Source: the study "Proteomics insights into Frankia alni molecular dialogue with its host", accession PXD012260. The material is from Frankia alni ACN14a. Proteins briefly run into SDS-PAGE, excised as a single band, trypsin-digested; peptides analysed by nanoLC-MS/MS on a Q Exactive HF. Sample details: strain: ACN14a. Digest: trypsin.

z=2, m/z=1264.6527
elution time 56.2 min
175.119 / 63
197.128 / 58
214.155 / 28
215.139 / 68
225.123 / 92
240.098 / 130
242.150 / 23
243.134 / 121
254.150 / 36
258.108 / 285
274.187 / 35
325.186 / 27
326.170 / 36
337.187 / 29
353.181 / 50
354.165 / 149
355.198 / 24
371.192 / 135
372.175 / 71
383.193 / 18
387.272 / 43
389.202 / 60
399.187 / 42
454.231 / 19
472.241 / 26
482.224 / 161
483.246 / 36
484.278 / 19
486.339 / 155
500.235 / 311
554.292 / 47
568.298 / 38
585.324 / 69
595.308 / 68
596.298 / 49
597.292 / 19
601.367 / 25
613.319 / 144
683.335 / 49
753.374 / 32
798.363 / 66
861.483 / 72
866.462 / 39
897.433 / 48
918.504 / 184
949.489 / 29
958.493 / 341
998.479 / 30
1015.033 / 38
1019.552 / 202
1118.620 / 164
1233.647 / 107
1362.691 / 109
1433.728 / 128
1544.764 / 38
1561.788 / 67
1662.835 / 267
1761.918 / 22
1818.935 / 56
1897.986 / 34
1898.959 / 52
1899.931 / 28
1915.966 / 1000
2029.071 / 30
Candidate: EIEQIPGVTQAEDVTGPYDVIVR (confidence 99%)
PTMs: none | Chemical formula: C111H178N28O39 | Calculated monoisotopic mass: 2527.2806 Da | Protein: Transcription regulator AsnC/Lrp ligand binding domain-containing protein (FRAAL5817, Q0RDL9) | Species: Frankia alni | Precursor neutral mass: 2527.291 Da | Residues the ladder does not order: E1-I2, G7-V8, P17-Y18
Fragment assignments: y18 = 1915.97 | y18^2 = 958.49 | b4 = 500.24 | internal-EQ = 258.11 | y15 = 1662.84 | y9 = 1019.55 | y8 = 918.50 | y10 = 1118.62 | b4-H2O = 482.22 | y4 = 486.34 | b3-H2O = 354.17 | b5 = 613.32 | internal-IEQ = 371.19 | internal-EQ-H2O = 240.10 | y13 = 1433.73 | b2 = 243.13 | y12 = 1362.69 | y11 = 1233.65 | b2-H2O = 225.12 | y7 = 861.48 | b3 = 372.18 | a5 = 585.32 | b5-H2O = 595.31 | a2 = 215.14 | y14 = 1561.79 | y1 = 175.12 | y17 = 1818.94 | y18-NH3 = 1898.96 | internal-IEQ-H2O = 353.18 | b5-NH3 = 596.30 | internal-PGVTQA = 554.29 | y3 = 387.27 | b8 = 866.46 | y19^2 = 1015.03 | y14-NH3 = 1544.76 | internal-PGV = 254.15 | y2 = 274.19 | y19 = 2029.07 | internal-QI-CO = 214.16 | a4 = 472.24 | y5 = 601.37 | internal-PGVT = 355.20 | internal-QI = 242.15 | internal-IEQI = 484.28